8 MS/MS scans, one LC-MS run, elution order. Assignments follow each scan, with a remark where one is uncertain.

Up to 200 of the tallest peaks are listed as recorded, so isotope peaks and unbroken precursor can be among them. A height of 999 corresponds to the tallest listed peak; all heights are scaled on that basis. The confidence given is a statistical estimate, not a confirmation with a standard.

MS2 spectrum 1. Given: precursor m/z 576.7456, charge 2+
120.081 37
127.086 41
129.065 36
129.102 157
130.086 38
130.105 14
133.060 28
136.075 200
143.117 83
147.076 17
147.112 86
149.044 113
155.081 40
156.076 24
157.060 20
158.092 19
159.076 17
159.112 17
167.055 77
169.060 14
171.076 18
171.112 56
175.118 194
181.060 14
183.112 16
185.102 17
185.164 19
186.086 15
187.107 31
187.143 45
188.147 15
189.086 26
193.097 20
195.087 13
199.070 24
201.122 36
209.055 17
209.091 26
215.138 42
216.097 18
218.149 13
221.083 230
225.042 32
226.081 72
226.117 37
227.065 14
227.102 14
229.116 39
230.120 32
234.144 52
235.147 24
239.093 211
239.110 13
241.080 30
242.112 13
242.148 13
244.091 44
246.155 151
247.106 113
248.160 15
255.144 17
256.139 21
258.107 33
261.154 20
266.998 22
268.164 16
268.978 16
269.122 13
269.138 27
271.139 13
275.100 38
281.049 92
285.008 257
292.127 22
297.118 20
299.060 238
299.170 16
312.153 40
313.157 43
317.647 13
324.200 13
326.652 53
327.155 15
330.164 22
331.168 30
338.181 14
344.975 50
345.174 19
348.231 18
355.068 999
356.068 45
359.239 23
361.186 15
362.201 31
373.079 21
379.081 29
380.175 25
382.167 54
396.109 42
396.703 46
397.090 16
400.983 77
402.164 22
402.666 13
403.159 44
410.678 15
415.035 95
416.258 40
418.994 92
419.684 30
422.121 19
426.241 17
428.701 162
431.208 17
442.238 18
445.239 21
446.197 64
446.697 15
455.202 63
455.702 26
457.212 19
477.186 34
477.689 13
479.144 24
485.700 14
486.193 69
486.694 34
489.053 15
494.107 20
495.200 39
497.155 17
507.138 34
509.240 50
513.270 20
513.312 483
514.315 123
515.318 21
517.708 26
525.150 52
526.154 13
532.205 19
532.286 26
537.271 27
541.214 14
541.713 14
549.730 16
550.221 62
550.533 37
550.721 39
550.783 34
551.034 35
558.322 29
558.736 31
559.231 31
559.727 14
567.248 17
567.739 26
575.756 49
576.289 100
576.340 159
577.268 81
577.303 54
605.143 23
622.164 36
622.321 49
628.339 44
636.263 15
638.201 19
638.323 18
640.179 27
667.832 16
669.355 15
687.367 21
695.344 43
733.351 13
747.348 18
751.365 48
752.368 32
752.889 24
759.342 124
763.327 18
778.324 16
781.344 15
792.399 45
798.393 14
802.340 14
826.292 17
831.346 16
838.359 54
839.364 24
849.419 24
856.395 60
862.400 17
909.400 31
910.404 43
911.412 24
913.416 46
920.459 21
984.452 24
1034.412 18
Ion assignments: {"158.092": "y1-NH3", "175.118": "y1", "216.097": "a2", "226.081": "b2-H2O", "227.065": "b2-NH3", "242.148": "int GLA", "244.091": "b2", "246.155": "y2", "268.164": "int PGL", "297.118": "b3-H2O", "359.239": "y3", "382.167": "y7-H2O 2+", "396.109": "int NAGE(al)", "397.090": "int AGE(al)D", "410.678": "y8-H2O 2+", "416.258": "y4", "419.684": "y8 2+", "446.197": "y9-H2O 2+", "446.697": "y9-H2O 2+ isotope", "455.202": "y9 2+", "455.702": "y9 2+ isotope", "497.155": "a5", "507.138": "b5-H2O", "513.312": "y5", "514.315": "y5 isotope", "515.318": "y5 2nd isotope", "525.150": "b5", "526.154": "b5 isotope", "567.739": "p-H2O 2+", "622.164": "b6-H2O", "628.339": "y6", "640.179": "b6", "763.327": "y7-H2O", "781.344": "y7", "838.359": "y8", "839.364": "y8 isotope", "909.400": "y9"}
Best hit: ENAGEDPGLAR with an aluminium ion in place of three protons (+23.958 Da) (unlocalised) (highly likely)
Protein match: Dermcidin (DCD, P81605)
Position in protein: 43-53

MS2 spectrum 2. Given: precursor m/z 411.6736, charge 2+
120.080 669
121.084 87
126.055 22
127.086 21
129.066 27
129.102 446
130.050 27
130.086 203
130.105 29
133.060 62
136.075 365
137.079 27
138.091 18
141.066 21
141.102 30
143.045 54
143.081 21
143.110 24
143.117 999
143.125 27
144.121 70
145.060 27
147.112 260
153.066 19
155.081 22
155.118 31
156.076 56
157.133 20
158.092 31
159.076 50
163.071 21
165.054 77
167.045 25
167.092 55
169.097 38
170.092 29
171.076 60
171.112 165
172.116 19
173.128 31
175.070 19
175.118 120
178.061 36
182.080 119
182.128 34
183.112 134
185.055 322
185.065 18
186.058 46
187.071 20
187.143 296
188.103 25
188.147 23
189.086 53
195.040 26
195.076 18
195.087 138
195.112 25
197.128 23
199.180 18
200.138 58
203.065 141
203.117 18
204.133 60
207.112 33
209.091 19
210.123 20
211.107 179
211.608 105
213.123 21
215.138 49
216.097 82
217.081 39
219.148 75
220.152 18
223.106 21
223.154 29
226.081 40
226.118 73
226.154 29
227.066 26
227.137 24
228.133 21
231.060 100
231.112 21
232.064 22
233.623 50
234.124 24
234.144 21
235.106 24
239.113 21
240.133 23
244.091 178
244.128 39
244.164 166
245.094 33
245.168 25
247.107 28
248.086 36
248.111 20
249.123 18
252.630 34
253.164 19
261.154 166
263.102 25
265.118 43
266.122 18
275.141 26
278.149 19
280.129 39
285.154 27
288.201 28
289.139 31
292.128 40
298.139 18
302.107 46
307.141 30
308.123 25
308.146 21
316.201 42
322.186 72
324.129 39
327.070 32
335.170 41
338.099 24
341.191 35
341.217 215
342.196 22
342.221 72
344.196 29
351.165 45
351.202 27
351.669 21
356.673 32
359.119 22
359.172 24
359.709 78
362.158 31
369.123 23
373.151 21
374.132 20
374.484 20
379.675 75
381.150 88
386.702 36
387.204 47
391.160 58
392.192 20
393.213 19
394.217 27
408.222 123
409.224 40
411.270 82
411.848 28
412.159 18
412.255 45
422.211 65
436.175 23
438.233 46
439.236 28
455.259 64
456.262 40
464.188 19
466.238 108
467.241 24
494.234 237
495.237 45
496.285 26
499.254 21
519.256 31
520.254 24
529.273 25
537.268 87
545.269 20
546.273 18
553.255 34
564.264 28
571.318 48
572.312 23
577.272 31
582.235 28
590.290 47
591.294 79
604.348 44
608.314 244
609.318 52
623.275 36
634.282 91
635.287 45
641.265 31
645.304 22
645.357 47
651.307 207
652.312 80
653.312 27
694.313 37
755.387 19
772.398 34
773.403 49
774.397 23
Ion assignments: {"136.075": "imm(Y)", "137.079": "imm(Y) isotope", "167.092": "a2", "182.080": "y1", "195.087": "b2", "265.118": "y2-CH4SO", "266.122": "y2-CH4SO isotope", "324.129": "b3", "379.675": "p-CH4SO 2+", "381.150": "b4", "466.238": "a5", "467.241": "a5 isotope", "494.234": "b5", "495.237": "b5 isotope", "564.264": "y5-CH4SO", "577.272": "b6-CH4SO", "641.265": "b6"}
Best hit: GHEGIM(ox)Y (more likely than not)

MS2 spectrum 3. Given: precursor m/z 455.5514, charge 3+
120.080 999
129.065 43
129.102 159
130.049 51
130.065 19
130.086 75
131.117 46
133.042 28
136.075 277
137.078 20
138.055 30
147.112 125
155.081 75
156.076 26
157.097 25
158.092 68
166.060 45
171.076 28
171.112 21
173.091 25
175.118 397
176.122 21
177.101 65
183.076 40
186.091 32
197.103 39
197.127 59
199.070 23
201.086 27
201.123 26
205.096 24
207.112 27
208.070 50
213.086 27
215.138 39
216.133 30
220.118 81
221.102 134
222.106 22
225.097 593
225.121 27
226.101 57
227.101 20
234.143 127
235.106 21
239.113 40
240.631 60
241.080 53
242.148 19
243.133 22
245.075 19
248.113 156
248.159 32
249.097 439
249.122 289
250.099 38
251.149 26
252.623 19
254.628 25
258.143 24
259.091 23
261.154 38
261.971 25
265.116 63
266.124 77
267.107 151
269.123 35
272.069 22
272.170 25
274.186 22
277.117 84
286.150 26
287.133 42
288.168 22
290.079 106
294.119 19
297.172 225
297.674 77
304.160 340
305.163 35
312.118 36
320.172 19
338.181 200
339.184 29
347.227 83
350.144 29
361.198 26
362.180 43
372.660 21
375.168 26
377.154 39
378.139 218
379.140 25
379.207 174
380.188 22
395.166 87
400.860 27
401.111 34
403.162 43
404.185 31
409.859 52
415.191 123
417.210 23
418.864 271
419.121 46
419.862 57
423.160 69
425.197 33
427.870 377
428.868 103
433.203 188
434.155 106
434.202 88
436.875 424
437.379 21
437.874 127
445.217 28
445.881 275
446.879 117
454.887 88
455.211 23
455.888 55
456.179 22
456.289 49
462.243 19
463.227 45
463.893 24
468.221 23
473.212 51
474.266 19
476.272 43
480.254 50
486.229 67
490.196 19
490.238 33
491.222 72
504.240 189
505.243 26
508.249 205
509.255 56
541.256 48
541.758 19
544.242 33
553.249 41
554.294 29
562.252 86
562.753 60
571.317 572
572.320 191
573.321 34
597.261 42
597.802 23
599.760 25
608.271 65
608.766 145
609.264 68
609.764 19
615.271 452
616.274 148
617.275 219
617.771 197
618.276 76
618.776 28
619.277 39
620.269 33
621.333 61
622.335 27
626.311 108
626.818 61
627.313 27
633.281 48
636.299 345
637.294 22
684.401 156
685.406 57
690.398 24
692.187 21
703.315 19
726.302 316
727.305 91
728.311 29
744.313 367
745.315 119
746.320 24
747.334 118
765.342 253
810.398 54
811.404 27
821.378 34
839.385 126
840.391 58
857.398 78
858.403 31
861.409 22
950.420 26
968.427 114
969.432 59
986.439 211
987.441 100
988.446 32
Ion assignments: {"158.092": "y1-NH3", "175.118": "y1", "176.122": "y1 isotope", "225.121": "b2-NH3", "242.148": "b2", "252.623": "y4 2+", "254.628": "b4 2+", "286.150": "y2-H2O", "287.133": "y2-NH3", "304.160": "y2", "305.163": "y2 isotope", "312.118": "int EE(-h2o)A", "361.198": "b3-H2O", "362.180": "b3-NH3", "372.660": "y6 2+", "375.168": "y9 3+", "377.154": "int QHE-H2O", "379.207": "b3", "380.188": "int HEL", "395.166": "int QHE", "415.191": "y3-H2O", "433.203": "y3", "434.202": "y3 isotope", "480.254": "a4", "486.229": "y4-H2O", "490.238": "b4-H2O", "491.222": "b4-NH3", "504.240": "y4", "505.243": "y4 isotope", "508.249": "b4", "509.255": "b4 isotope", "553.249": "y9-H2O 2+", "562.252": "y9 2+", "562.753": "y9 2+ isotope", "597.261": "y5-H2O", "615.271": "y5", "616.274": "y5 isotope", "617.275": "y10-H2O 2+", "617.771": "y10-H2O 2+ isotope", "618.276": "y10-H2O 2+ 2nd isotope", "618.776": "y10-H2O 2+ 3rd isotope", "621.333": "b5", "622.335": "b5 isotope", "726.302": "y6-H2O", "727.305": "y6-H2O isotope", "728.311": "y6-H2O 2nd isotope", "744.313": "y6", "745.315": "y6 isotope", "746.320": "y6 2nd isotope", "839.385": "y7-H2O", "840.391": "y7-H2O isotope", "857.398": "y7", "858.403": "y7 isotope", "861.409": "b7", "968.427": "y8-H2O", "969.432": "y8-H2O isotope", "986.439": "y8", "987.441": "y8 isotope", "988.446": "y8 2nd isotope"}
Best hit: IQHELEE(-h2o)AEER (about even) or LQHELEE(-h2o)AEER (about even)

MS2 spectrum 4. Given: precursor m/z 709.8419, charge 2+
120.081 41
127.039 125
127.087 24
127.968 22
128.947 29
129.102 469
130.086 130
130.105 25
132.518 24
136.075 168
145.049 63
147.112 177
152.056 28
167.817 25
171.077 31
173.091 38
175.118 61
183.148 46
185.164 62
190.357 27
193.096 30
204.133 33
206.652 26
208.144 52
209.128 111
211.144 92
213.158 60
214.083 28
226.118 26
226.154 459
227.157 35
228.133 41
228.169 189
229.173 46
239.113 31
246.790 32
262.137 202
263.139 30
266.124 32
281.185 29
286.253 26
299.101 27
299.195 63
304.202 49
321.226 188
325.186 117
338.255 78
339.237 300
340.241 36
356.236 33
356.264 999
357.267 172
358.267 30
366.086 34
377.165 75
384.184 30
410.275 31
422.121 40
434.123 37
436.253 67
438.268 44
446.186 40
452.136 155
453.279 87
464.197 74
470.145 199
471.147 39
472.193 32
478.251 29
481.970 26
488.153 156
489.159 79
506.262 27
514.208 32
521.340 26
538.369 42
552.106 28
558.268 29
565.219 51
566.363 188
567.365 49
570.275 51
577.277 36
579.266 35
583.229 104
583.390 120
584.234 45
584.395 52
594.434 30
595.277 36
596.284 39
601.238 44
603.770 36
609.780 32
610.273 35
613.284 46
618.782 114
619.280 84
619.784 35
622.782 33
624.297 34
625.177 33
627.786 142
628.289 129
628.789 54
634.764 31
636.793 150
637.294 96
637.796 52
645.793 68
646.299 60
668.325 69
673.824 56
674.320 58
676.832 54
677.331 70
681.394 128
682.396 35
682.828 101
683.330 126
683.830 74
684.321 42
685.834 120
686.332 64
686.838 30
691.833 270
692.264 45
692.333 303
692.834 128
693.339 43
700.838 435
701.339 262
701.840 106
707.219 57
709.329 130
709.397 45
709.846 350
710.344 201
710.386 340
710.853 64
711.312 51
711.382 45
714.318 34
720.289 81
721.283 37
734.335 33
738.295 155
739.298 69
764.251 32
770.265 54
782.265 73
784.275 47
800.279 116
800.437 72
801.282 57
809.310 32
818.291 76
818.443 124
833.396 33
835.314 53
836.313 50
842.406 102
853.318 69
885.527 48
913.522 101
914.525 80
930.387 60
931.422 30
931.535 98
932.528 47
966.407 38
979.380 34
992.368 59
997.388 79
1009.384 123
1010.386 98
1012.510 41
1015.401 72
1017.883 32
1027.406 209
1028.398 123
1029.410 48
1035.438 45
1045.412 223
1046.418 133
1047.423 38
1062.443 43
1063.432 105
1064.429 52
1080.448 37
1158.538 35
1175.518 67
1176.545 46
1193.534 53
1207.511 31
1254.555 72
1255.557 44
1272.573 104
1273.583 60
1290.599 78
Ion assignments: {"129.102": "y1-H2O", "130.086": "y1-NH3", "130.105": "y1-H2O isotope", "147.112": "y1", "183.148": "int PL-CO", "208.144": "b2-H2O", "209.128": "b2-NH3", "211.144": "int PL", "226.154": "b2", "227.157": "b2 isotope", "228.133": "int LN", "262.137": "y2", "263.139": "y2 isotope", "321.226": "b3-H2O", "325.186": "int PLN", "339.237": "b3", "340.241": "b3 isotope", "436.253": "b4-NH3", "438.268": "int PLNI", "453.279": "b4", "470.145": "y4-H2O", "471.147": "y4-H2O isotope", "488.153": "y4", "489.159": "y4 isotope", "538.369": "a5", "566.363": "b5", "567.365": "b5 isotope", "570.275": "b10-H2O 2+", "583.229": "y5-H2O", "584.234": "y5-H2O isotope", "601.238": "y5", "627.786": "b11-H2O 2+", "628.289": "b11-H2O 2+ isotope", "628.789": "b11-H2O 2+ 2nd isotope", "636.793": "b11 2+", "637.294": "b11 2+ isotope", "637.796": "b11 2+ 2nd isotope", "645.793": "y11 2+", "646.299": "y11 2+ isotope", "681.394": "b6", "682.396": "b6 isotope", "700.838": "p-H2O 2+", "701.339": "p-H2O 2+ isotope", "701.840": "p-H2O 2+ 2nd isotope", "709.846": "p 2+", "710.344": "p 2+ isotope", "720.289": "y6-H2O", "738.295": "y6", "739.298": "y6 isotope", "800.437": "b7-H2O", "818.443": "b7", "835.314": "y7-H2O", "836.313": "y7-H2O isotope", "853.318": "y7", "913.522": "b8-H2O", "914.525": "b8-H2O isotope", "931.535": "b8", "966.407": "y8", "1062.443": "y9-H2O", "1063.432": "y9-NH3", "1064.429": "y9-NH3 isotope", "1080.448": "y9", "1175.518": "y10-H2O", "1193.534": "y10", "1254.555": "b11-H2O", "1255.557": "b11-H2O isotope", "1272.573": "b11", "1273.583": "b11 isotope", "1290.599": "y11"}
Best hit: KPLNIDHLSDDK plus an aluminium ion in place of three protons (+23.958 Da), site not determined (highly likely)
Protein match: Troponin T, fast skeletal muscle (Tnnt3, Q9QZ47)
Position in protein: 198-209

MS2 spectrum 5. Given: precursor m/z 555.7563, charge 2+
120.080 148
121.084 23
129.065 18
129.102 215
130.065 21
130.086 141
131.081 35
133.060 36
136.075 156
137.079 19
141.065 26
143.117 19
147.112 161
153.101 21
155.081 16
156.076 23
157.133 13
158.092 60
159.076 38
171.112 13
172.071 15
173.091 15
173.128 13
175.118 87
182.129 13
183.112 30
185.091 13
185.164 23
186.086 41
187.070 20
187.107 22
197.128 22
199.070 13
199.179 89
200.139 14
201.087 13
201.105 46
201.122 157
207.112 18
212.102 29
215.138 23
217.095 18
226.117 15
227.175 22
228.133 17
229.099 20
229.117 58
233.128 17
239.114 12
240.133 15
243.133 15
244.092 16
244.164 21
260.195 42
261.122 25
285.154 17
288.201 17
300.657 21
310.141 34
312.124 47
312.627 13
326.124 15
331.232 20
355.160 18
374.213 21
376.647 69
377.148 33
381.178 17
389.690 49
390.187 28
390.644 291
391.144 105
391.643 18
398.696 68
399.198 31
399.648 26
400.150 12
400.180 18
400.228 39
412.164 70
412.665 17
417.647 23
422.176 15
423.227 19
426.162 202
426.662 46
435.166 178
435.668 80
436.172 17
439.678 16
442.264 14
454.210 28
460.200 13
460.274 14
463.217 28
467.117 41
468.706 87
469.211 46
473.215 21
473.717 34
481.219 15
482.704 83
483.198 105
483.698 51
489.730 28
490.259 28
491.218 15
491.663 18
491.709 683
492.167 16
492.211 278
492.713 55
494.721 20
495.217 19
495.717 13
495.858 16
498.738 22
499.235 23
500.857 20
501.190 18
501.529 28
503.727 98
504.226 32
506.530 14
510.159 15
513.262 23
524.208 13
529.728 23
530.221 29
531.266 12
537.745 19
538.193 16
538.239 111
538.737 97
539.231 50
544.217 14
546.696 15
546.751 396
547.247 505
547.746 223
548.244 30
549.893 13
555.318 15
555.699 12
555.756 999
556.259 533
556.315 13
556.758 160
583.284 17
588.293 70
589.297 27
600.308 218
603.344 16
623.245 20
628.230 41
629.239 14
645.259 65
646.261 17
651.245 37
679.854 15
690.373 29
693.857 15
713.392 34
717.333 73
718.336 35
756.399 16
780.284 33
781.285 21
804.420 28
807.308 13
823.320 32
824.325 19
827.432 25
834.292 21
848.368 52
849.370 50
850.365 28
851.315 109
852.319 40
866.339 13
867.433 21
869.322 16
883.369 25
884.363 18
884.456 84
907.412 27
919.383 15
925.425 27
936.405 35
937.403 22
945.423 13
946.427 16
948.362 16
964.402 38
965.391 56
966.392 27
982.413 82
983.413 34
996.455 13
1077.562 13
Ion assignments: {"129.102": "y1-H2O", "130.086": "y1-NH3", "147.112": "y1", "158.092": "a2", "186.086": "b2", "260.195": "y2", "331.232": "y3", "442.264": "y4-H2O", "454.210": "y8-H2O 2+", "460.274": "y4", "463.217": "y8 2+", "467.117": "b4", "489.730": "y9-H2O 2+", "498.738": "y9 2+", "499.235": "y9 2+ isotope", "546.751": "p-H2O 2+", "547.247": "p-NH3 2+", "547.746": "p-NH3 2+ isotope", "548.244": "p-NH3 2+ 2nd isotope", "555.756": "p 2+", "556.259": "p 2+ isotope", "556.758": "p 2+ 2nd isotope", "623.245": "a6", "651.245": "b6", "780.284": "b7", "781.285": "b7 isotope", "823.320": "a8", "824.325": "a8 isotope", "834.292": "b8-NH3", "851.315": "b8", "852.319": "b8 isotope", "907.412": "y8-H2O", "925.425": "y8", "936.405": "a9", "937.403": "a9 isotope", "964.402": "b9", "996.455": "y9"}
Best hit: NAENAIEALK with a calcium ion in place of two protons (+37.947 Da) (unlocalised) (highly likely)

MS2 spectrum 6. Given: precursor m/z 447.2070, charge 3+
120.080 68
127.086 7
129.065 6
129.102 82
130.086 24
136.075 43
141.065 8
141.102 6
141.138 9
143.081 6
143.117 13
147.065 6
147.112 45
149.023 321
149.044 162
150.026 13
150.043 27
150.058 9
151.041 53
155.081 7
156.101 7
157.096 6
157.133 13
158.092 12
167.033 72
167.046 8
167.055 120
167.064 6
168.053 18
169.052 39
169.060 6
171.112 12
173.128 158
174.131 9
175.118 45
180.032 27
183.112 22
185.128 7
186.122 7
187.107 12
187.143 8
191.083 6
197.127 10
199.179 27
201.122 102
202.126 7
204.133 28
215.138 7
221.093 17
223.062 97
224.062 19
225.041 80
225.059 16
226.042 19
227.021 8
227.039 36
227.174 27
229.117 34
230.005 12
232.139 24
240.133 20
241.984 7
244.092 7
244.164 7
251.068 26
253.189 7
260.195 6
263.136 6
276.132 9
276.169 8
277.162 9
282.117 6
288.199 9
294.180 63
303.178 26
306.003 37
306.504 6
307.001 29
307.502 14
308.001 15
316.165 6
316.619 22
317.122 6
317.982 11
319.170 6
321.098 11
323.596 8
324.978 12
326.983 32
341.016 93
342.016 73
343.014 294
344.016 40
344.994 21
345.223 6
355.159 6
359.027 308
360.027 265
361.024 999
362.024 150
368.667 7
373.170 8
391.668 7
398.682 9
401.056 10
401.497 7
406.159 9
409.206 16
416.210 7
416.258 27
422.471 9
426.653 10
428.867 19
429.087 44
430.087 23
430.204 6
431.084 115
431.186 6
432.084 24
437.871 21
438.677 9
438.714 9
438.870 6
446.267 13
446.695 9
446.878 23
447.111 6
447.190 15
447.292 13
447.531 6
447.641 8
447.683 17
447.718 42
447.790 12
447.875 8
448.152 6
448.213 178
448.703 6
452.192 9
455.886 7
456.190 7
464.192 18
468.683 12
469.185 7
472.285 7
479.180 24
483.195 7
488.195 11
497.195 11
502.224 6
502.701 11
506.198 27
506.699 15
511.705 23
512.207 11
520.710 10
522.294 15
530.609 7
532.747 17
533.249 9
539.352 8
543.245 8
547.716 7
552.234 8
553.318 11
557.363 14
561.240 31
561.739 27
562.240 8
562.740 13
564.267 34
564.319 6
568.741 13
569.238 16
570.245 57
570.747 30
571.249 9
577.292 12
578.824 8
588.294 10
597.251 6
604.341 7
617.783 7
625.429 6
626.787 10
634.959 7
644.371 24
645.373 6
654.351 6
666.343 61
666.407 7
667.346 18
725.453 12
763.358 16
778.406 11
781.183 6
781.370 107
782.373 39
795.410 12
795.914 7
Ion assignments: no ion series assigned
Best hit: no confident match

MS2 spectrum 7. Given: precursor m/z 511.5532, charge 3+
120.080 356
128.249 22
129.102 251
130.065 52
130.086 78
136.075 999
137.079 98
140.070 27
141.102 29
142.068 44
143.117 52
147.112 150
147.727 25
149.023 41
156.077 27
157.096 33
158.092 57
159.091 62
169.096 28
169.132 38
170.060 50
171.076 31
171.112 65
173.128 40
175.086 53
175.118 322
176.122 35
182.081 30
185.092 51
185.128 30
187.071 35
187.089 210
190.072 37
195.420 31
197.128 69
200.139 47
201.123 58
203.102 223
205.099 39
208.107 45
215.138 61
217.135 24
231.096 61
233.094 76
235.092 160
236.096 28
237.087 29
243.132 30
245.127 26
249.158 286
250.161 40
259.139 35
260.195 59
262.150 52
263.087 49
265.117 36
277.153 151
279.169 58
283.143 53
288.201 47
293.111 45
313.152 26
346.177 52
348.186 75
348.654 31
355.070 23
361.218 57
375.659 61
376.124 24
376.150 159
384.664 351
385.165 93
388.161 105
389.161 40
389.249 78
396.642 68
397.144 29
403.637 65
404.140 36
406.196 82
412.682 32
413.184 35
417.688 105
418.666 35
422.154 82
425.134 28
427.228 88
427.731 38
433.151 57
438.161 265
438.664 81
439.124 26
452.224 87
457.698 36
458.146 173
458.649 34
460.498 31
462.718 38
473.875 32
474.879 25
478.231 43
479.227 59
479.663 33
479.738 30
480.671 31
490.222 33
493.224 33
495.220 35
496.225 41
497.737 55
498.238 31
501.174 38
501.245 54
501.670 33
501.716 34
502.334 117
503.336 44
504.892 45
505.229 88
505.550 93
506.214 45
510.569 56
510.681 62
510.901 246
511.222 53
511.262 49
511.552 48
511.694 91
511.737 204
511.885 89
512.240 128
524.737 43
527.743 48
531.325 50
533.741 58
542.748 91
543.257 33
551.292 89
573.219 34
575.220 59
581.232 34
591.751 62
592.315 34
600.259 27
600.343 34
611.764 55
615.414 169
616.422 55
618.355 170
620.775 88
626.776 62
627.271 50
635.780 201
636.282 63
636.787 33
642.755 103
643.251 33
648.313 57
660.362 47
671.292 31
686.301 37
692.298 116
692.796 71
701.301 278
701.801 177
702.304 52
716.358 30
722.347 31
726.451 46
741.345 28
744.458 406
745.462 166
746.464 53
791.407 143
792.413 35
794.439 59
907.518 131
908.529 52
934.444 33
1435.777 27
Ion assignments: {"158.092": "y1-NH3", "175.118": "y1", "176.122": "y1 isotope", "235.092": "a2", "236.096": "a2 isotope", "262.150": "y2", "263.087": "b2", "361.218": "y3", "478.231": "y9 2+", "505.550": "p-H2O 3+", "511.552": "p 3+", "511.885": "p 3+ isotope", "531.325": "y5", "533.741": "y10-H2O 2+", "542.748": "y10 2+", "591.751": "y11-NH3 2+", "600.259": "y11 2+", "600.343": "y6-H2O", "618.355": "y6", "626.776": "y12-H2O 2+", "635.780": "y12 2+", "636.282": "y12 2+ isotope", "636.787": "y12 2+ 2nd isotope", "692.298": "y13-H2O 2+", "692.796": "y13-H2O 2+ isotope", "701.301": "y13 2+", "701.801": "y13 2+ isotope", "702.304": "y13 2+ 2nd isotope"}
Best hit: MMADEALDSGLVSR, carrying a potassium ion in place of a proton (+37.956 Da) at an undetermined site (highly likely)
Protein match: Delta(3,5)-Delta(2,4)-dienoyl-CoA isomerase, mitochondrial (Ech1, O35459)
Position in protein: 231-244

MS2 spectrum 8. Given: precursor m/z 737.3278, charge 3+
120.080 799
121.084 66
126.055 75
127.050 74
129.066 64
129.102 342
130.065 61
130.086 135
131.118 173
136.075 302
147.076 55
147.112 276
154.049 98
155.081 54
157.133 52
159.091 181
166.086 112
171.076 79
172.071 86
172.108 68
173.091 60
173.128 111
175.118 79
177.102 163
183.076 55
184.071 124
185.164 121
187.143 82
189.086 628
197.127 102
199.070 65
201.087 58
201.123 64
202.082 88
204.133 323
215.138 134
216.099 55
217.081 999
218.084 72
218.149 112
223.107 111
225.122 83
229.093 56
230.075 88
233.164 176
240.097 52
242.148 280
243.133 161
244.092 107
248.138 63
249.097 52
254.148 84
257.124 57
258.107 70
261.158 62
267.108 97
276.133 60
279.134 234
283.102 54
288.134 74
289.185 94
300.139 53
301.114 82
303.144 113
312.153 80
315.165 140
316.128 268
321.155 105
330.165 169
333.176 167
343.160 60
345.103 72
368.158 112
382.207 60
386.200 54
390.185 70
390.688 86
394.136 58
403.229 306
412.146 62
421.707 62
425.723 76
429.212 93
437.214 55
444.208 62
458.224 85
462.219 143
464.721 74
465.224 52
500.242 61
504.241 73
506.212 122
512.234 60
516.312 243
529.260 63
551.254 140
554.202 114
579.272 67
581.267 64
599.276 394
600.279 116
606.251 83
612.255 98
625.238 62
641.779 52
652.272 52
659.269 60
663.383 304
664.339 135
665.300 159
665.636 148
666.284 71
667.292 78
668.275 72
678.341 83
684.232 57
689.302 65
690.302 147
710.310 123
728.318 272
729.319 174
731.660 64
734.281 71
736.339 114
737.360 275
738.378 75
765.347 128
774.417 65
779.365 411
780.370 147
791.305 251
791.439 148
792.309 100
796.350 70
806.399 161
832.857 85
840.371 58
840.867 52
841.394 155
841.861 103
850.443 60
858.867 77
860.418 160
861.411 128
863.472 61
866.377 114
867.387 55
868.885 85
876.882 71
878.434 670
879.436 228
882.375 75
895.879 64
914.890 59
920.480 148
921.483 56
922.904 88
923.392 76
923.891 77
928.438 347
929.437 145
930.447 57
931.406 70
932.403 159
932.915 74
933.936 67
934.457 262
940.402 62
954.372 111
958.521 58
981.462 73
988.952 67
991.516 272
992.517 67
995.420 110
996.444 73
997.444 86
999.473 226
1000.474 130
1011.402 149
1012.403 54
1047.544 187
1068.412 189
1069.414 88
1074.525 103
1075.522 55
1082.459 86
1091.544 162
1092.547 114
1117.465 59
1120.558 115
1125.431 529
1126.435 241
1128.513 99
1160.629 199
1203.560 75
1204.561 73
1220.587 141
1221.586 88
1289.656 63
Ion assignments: {"129.102": "y1-H2O", "130.086": "y1-NH3", "147.112": "y1", "189.086": "a2", "199.070": "b2-H2O", "204.133": "y2", "217.081": "b2", "218.084": "b2 isotope", "300.139": "y5 2+", "312.153": "b3-H2O", "315.165": "y3-H2O", "330.165": "b3", "333.176": "y3", "444.208": "y4-H2O", "458.224": "b4", "462.219": "y4", "464.721": "y8 2+", "465.224": "y8 2+ isotope", "500.242": "y9 2+", "512.234": "b5-NH3", "529.260": "b5", "581.267": "y5-H2O", "599.276": "y5", "600.279": "y5 isotope", "665.300": "y18 3+", "665.636": "y18 3+ isotope", "710.310": "y6-H2O", "728.318": "y6", "729.319": "y6 isotope", "841.394": "y7", "876.882": "y16 2+", "882.375": "b8", "928.438": "y8", "929.437": "y8 isotope", "930.447": "y8 2nd isotope", "932.403": "y17-NH3 2+", "981.462": "y9-H2O", "995.420": "b18-NH3 2+", "997.444": "y18 2+", "999.473": "y9", "1000.474": "y9 isotope", "1082.459": "b10", "1128.513": "y10"}
Best hit: SELQASLEEAEASLEHEEGK plus an aluminium ion in place of three protons (+23.958 Da), site not determined (highly likely)
Protein match: Myosin-4 (Myh4, Q5SX39)
Position in protein: 1542-1561

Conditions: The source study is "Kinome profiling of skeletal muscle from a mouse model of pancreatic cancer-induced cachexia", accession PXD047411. Sample organism: Mus musculus. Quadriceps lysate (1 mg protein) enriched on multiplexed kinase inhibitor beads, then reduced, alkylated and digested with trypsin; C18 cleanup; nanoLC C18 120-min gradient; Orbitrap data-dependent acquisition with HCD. Recorded for this sample: strain: C57BL/6J; material: quadriceps muscle; extract: multiplexed kinase inhibitor bead enrichment. Protease for the digest: trypsin. For these measurements the instrument was Q Exactive HF and fragmentation was done by HCD.